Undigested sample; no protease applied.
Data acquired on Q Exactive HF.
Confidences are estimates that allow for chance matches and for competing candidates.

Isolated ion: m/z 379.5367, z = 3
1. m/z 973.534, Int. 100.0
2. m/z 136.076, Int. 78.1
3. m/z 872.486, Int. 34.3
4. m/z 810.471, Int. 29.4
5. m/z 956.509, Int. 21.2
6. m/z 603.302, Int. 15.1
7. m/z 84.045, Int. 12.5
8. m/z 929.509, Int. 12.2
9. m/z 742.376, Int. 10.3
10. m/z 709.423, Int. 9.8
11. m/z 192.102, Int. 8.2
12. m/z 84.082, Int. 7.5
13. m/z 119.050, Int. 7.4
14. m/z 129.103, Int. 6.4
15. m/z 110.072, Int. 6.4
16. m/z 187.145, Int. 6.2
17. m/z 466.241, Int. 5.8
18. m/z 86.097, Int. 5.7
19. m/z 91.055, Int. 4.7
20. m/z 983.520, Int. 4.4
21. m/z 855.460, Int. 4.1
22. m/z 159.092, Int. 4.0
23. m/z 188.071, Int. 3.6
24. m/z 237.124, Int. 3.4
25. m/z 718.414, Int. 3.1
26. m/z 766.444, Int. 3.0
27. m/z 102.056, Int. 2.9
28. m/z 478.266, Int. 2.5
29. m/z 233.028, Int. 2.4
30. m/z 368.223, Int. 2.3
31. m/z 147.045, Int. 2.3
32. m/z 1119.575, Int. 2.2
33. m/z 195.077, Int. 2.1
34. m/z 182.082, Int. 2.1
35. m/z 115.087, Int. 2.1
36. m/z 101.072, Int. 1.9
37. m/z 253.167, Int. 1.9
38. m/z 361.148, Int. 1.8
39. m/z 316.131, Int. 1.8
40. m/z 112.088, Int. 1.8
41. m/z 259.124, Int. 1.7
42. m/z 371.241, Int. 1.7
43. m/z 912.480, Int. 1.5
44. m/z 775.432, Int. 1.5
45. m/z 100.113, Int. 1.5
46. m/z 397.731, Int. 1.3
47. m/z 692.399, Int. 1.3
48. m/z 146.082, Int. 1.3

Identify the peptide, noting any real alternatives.
1. YTLRHARGY | almost certain

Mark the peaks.
y1 = 182.08; y4 = 466.24; y5 = 603.30; y7 = 872.49; y8 = 973.53; b8++ = 478.27; y6-NH3 = 742.38; y7-NH3 = 855.46; y8-NH3 = 956.51; a2 = 237.12; internal TLR = 371.24; L/I immonium = 86.10; H immonium = 110.07; R-NH3 immonium = 112.09; Y immonium = 136.08

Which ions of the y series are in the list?
y1, y4, y5, y7 and y8.

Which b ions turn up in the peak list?
b8.